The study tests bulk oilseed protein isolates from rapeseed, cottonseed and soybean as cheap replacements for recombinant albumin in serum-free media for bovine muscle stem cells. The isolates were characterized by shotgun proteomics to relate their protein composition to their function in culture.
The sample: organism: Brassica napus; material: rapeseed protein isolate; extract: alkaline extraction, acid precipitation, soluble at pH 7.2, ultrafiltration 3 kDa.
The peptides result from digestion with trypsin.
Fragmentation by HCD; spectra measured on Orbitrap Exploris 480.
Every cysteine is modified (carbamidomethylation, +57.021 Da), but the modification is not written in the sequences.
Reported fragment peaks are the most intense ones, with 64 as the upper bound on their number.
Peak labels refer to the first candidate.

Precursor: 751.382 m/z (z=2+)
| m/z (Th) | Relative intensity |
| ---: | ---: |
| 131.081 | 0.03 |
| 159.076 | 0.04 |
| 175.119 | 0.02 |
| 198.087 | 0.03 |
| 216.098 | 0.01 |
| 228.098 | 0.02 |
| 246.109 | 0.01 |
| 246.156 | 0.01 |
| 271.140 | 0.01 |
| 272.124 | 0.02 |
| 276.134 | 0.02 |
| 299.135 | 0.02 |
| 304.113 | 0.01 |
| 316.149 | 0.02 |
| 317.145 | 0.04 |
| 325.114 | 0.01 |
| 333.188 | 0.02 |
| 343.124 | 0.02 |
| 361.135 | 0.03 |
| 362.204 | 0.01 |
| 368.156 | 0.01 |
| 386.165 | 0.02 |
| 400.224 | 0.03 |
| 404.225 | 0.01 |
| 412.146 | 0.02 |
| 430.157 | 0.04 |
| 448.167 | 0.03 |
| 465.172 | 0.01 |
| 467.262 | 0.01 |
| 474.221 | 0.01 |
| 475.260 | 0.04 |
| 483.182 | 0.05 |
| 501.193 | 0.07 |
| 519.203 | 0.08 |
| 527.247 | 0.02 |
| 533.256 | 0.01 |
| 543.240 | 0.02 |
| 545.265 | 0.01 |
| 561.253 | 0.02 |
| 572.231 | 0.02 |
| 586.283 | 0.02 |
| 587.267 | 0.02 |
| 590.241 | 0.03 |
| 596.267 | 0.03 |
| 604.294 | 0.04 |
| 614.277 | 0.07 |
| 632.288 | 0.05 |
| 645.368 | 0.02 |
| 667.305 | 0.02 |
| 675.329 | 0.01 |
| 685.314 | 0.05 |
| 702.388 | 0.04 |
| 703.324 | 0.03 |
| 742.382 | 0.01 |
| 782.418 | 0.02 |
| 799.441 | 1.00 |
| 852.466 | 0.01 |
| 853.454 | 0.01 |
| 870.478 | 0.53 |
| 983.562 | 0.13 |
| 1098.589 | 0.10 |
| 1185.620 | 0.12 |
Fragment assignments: y1 (175.12); y2 (246.16); y3 (333.19); y4 (404.23); y5 (475.26); y7 (645.37); y8 (702.39); y9 (799.44); y9^2+ (400.22); y10 (870.48); y11 (983.56); y12 (1098.59); y13 (1185.62); b2 (159.08); b3 (216.10); b4 (317.15); b6 (519.20); b7 (632.29); b8 (703.32); y9-17 (782.42); y10-18 (852.47); y10-17 (853.45); b3-18 (198.09); b4-18 (299.14); b5-18 (386.17); b6-18 (501.19); b7-18 (614.28); b8-18 (685.31); a2 (131.08); a7 (604.29); a8 (675.33); precursor-18^2+ (742.38); int. SGT-18 (228.10); int. SGT (246.11); int. TSD (304.11); int. SDI (316.15); int. GTSD (361.14); int. PGGIAA (467.26)
Best match: ASGTSDIAPGGIAASAR - confident
PTMs: none
Formula: C61H104N20O24
Theoretical neutral mass: 1500.7532 Da
Explained intensity: 85%
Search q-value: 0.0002
Source protein: BnaC05g29930D protein (BnaC05g29930D, A0A078FA67)
Neutral mass: 1500.749 Da